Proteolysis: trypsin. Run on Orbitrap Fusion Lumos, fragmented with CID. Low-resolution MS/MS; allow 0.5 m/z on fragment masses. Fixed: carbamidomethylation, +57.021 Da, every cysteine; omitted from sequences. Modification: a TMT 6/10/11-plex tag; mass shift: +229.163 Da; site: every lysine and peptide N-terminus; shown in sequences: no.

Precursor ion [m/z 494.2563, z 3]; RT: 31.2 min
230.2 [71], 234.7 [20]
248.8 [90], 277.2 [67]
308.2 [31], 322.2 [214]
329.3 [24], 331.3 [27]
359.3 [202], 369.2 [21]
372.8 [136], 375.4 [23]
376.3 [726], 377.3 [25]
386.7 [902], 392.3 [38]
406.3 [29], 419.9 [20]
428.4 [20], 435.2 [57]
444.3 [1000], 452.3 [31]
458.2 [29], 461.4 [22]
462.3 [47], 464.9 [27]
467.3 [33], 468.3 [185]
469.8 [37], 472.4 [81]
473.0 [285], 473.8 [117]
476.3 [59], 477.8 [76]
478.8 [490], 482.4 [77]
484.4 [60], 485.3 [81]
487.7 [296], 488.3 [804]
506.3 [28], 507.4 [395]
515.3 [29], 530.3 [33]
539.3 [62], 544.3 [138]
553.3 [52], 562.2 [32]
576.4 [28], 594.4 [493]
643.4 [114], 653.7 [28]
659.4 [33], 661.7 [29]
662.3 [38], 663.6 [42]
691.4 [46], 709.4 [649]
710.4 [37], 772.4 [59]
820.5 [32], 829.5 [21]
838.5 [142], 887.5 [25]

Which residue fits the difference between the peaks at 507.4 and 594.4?
For a gap of 87.0, the match is serine (S), with residue mass 87.0.

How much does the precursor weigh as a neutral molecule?
Evaluating 3 × (m/z − 1.00728) gives 1479.747 Da.

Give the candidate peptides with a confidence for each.
#1 EHFEDSMK (99%)

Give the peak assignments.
[(376.3, "y1 +K"), (507.4, "y2 +M"), (594.4, "y3 +S"), (709.4, "y4 +D"), (838.5, "y5 +E"), (359.3, "b1 +E"), (248.8, "b2²⁺ +H"), (643.4, "b3 +F"), (322.2, "b3²⁺"), (772.4, "b4 +E"), (386.7, "b4²⁺"), (887.5, "b5 +D"), (444.3, "b5²⁺"), (487.7, "b6²⁺ +S"), (576.4, "y3-H2O"), (478.8, "b6-H2O²⁺"), (544.3, "b7-H2O²⁺"), (331.3, "a1"), (468.3, "a2"), (377.3, "y1+i"), (710.4, "y4+i")]

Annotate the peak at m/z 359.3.
The ion b1 gives the peak at m/z 359.3; it corresponds to the first residue (E), charge 1+.

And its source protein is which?
Centrosomal protein POC5 (POC5, Q8NA72), residues 345 to 352.